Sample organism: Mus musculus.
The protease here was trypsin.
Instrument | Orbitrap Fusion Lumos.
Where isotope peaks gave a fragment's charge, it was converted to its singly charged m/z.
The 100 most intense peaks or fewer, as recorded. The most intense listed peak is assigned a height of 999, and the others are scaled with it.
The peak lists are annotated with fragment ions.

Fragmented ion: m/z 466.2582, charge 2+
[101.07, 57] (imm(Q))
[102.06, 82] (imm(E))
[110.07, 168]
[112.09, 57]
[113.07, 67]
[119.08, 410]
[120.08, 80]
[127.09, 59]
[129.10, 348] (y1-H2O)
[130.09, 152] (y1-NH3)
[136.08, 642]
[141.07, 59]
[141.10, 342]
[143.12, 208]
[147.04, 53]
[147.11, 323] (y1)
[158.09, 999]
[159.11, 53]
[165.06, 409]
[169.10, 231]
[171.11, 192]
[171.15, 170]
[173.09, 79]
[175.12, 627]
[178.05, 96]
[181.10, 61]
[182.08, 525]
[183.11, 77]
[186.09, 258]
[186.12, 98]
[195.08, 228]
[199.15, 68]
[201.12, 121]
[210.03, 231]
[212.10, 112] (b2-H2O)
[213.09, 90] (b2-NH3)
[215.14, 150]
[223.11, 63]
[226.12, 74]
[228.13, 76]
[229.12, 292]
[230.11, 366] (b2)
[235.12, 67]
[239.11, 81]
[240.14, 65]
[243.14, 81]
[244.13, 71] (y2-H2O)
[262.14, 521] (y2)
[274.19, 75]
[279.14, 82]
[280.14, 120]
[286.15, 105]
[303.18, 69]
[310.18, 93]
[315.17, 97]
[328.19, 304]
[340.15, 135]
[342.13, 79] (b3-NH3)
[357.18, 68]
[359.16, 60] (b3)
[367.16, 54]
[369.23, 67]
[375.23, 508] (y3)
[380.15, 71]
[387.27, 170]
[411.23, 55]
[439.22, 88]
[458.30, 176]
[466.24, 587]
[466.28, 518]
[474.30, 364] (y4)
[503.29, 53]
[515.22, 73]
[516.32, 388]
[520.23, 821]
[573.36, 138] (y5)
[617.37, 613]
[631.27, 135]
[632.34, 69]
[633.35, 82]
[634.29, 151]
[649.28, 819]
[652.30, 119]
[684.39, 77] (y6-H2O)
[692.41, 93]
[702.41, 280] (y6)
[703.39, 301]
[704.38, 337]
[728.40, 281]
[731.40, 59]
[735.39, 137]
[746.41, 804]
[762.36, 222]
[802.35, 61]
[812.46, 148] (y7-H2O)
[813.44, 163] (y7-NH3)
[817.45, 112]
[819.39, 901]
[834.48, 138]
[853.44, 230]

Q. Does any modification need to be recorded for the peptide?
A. No modifications to list.

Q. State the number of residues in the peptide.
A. The peptide has 8 residues.

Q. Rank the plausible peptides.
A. TQEVVLDK
Probability correct: 99%

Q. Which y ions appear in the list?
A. y1, y2, y3, y4, y5 and y6.

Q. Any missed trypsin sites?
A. None.